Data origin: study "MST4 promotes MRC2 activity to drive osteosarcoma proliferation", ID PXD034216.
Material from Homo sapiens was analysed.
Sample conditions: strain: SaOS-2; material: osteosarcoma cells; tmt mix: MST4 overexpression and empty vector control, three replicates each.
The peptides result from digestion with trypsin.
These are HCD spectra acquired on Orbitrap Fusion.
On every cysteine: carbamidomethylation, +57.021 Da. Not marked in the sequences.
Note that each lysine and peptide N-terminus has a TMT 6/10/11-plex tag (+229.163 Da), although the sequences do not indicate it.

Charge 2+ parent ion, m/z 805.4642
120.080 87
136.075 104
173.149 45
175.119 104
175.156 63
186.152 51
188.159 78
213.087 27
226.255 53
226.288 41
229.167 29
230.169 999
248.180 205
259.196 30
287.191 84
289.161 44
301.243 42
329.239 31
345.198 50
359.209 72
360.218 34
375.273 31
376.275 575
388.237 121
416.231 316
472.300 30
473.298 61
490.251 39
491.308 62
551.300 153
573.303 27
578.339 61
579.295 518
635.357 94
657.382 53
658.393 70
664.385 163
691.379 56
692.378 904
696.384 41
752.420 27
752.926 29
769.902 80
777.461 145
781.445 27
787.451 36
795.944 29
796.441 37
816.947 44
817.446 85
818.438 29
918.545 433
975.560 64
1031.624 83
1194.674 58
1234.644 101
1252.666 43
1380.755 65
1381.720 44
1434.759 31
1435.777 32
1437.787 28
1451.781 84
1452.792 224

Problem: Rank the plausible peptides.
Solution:
  GEYILLGGSDK (very strong)

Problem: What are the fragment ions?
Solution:
376.275 y1
578.339 y3
635.357 y4
1031.624 y8
1194.674 y9
287.191 b1
416.231 b2
579.295 b3
692.378 b4
918.545 b6
975.560 b7
1234.644 b10
787.451 b5-H2O
259.196 a1
388.237 a2
551.300 a3
664.385 a4
136.075 Imm-Y
230.169 tag ion

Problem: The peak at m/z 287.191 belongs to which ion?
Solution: At m/z 287.191 the ion is b1, which denotes the first residue (G), charge 1+.

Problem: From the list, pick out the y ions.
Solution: y1, y3, y4, y8 and y9.

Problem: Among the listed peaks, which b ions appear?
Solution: b1, b2, b3, b4, b6, b7 and b10.